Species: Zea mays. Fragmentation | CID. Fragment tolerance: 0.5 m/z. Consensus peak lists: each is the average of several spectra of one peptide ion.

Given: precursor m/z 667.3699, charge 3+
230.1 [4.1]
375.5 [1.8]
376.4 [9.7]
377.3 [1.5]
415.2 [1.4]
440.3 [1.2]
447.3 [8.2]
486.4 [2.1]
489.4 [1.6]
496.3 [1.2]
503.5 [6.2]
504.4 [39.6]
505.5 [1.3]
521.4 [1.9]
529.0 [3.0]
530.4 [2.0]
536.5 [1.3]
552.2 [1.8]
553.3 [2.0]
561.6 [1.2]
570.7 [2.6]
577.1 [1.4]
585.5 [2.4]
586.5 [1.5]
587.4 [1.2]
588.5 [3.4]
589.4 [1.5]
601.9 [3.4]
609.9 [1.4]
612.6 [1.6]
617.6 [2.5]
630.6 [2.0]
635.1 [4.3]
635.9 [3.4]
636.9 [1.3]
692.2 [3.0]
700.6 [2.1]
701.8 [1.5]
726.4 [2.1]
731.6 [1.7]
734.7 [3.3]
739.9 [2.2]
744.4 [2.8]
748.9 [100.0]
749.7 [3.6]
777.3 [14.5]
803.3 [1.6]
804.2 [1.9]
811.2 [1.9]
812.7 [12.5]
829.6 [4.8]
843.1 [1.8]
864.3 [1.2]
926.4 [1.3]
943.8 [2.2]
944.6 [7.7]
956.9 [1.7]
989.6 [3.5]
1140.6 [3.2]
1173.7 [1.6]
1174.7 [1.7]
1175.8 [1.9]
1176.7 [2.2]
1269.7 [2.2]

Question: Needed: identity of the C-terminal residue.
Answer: The residue is lysine (K).

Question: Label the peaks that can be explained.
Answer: 748.9 is b11++; 504.4 is y3; 777.3 is b12++; 812.7 is y13-H2O++ or b13++; 376.4 is y1; 447.3 is y2; 944.6 is b6; 829.6 is b5; 1140.6 is b8; 529.0 is y8++; 617.6 is y4; 1269.7 is b9; 486.4 is y3-H2O; 700.6 is b4; 377.3 is y1 13C; 505.5 is y3 13C

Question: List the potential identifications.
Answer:
1. (tmt)-EVELEDPVENIGAK(tmt) | 99%

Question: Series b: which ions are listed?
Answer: b4, b5, b6, b8, b9, b11 and b12.